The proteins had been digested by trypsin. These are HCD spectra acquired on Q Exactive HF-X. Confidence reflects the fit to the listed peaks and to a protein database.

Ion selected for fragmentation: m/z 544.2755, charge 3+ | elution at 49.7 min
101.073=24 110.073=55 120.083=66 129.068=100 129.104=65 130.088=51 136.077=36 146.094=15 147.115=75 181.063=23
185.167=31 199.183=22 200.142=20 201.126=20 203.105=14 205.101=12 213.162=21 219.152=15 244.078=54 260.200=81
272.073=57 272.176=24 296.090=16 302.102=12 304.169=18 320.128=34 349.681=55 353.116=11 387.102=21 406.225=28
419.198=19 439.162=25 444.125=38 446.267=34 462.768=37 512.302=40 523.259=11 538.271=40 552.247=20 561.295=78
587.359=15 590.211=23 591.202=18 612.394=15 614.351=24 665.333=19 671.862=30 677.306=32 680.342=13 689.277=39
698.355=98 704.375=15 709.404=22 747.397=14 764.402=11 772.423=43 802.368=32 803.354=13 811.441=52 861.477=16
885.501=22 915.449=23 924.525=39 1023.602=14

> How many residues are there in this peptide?
14 residues.

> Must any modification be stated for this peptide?
Yes, it carries carbamidomethylation on C2 and deamidation on N10.

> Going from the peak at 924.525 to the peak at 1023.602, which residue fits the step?
Taking the difference yields 99.077, in agreement with valine (V), residue mass 99.068.

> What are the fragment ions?
147.115 y1 | 260.200 y2 | 446.267 y4 | 561.295 y5 | 698.355 y6 | 349.681 y6++ | 811.441 y7 | 406.225 y7++ | 924.525 y8 | 462.768 y8++ | 1023.602 y9 | 512.302 y9++ | 614.351 y11++ | 671.862 y12++ | 129.104 y1-H2O | 130.088 y1-NH3 | 680.342 y6-H2O | 272.073 b2-NH3 | 387.102 b3-NH3 | 444.125 b4-NH3 | 590.211 b5-H2O | 689.277 b6-H2O | 802.368 b7-H2O | 803.354 b7-NH3 | 915.449 b8-H2O | 677.306 b12-H2O++ | 101.073 a1 | 538.271 p-H2O+++ | 185.167 VL-CO internal | 205.101 GF internal | 213.162 VL internal | 302.102 N[Deamidated]GE internal | 304.169 GFV internal | 320.128 DGF internal | 419.198 DGFV internal | 439.162 HN[Deamidated]GE internal | 110.073 imm H | 120.083 imm F

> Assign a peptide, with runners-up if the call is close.
* QC[Carbamidomethyl]DGFVLLHN[Deamidated]GEIK, 99%

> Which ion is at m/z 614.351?
m/z 614.351 is labelled y11++, which refers to the last 11 residues (GFVLLHNGEIK), charge 2+.

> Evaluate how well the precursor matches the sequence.
Error in ppm: +13.8 (calculated m/z 544.2680).

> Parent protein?
ABC transporter ATP-binding protein (RAK27_15620, A0AAW9K777, Carnobacterium maltaromaticum), residues 199 to 212.